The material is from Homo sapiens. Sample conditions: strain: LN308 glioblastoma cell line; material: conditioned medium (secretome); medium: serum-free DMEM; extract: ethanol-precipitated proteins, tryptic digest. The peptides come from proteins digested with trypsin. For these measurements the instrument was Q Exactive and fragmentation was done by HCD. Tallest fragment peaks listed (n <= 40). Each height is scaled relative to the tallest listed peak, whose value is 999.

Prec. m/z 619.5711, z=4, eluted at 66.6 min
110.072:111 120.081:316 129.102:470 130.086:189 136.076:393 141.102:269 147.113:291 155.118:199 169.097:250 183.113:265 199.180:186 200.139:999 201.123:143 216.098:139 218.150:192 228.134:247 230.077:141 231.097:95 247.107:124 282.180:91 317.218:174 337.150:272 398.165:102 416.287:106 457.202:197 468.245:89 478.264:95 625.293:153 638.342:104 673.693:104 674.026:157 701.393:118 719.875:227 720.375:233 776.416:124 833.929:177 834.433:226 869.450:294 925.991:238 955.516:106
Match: NIDNPALADIYTEHAH[+57.0215]QVVVAK
Probability correct: 0.35
Close rivals: NIDNPALADIYTEH[+57.0215]AHQVVVAK (0.35)
Precursor neutral mass: 2474.255 Da
Peak assignments for the leading candidate:
110.072	imm. H
129.102	y_1-H2O
130.086	y_1-NH3
136.076	imm. Y
141.102	int(PA-CO)
147.113	y_1
169.097	int(PA)
200.139	a_2
201.123	y_2-NH3
218.150	y_2
228.134	b_2
230.077	int(DN)
231.097	int(TE)
282.180	int(PAL)
317.218	y_3
398.165	int(DNPA)
416.287	y_4
457.202	b_4
468.245	int(PALAD)
625.293	b_6
638.342	y_11++
673.693	y_18+++
674.026	y_18+++ iso1
719.875	y_12++
720.375	y_12++ iso1
776.416	y_13++
833.929	y_14++
834.433	y_14++ iso1
869.450	y_15++
925.991	y_16++